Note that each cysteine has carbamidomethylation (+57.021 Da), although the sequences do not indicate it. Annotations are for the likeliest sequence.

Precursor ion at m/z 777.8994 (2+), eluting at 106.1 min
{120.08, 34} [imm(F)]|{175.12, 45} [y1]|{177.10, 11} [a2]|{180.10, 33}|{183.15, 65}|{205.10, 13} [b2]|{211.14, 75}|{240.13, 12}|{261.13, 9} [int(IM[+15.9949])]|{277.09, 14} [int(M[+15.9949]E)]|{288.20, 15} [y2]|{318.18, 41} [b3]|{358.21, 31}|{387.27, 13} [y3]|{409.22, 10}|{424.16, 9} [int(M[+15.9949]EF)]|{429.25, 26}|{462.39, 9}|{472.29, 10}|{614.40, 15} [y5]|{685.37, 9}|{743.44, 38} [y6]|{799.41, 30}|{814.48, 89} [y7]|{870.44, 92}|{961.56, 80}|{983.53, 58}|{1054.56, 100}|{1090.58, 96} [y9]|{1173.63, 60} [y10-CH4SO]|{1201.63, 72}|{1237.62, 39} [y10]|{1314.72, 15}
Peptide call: GFIM[+15.9949]EFAENLVLR, confident
Modified residues: oxidation on M4 | Chemical formula: C71H111N17O20S | Theoretical neutral mass: 1553.7912 Da | Mass error: -4.5 ppm | Share of listed intensity explained: 43% | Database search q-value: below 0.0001 | Observed mass: 1553.784 Da

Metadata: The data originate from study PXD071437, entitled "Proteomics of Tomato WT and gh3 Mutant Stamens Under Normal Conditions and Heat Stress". The sample originates from Solanum lycopersicum. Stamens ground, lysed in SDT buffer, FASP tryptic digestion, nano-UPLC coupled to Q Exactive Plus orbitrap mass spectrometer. Sample conditions: strain: Micro-Tom; material: stamens from 10 mm floral buds. The digestion used trypsin.